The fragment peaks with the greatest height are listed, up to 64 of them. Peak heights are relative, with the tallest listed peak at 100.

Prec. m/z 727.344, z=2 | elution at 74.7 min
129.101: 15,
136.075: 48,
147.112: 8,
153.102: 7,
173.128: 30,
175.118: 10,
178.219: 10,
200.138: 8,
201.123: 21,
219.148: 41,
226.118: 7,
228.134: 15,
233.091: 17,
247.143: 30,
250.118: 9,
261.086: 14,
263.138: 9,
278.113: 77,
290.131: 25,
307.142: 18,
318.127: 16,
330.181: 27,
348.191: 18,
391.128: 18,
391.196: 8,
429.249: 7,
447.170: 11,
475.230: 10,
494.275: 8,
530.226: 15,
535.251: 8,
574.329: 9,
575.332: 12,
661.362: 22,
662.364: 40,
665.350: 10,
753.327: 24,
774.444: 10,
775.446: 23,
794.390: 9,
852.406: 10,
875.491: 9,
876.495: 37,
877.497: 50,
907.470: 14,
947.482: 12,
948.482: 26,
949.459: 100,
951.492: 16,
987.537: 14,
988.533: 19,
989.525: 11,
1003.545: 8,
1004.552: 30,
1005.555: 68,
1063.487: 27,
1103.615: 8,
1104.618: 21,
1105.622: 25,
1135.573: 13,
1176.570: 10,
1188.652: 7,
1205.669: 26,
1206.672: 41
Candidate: YNINPVSMDIC(+57.02)K
Confidence: 0.99
Formula: C62H100N16O20S2
Calculated monoisotopic mass: 1452.6741 Da
Explained intensity: 22%
Backbone bonds with an ion: 7 of 11
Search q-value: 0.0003
Protein's organism: Homo sapiens
Order not fixed by the main ion series: Y1-N2, P5-V6, S7-M8, D9-I10
What each peak is:
- 278.113: b2
- 136.075: immonium Y
- 1063.487: y9
- 753.327: y6
- 307.142: y2
- 129.101: y1-18
- 530.226: int(PVSMD)
- 261.086: b2-17
- 475.230: y8(2+)
- 1176.570: y10
- 250.118: a2
- 391.196: b3
- 535.251: y4
- 147.112: y1

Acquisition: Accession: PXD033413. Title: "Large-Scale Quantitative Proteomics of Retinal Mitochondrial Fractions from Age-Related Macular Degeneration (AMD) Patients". The sample material stems from Homo sapiens. Experimental condition: material: retinal pigment epithelium, organelle-enriched fraction; clinical group: no AMD (Minnesota Grading System stage 1). Protein cleavage by trypsin. Instrument of acquisition: Orbitrap Fusion Lumos.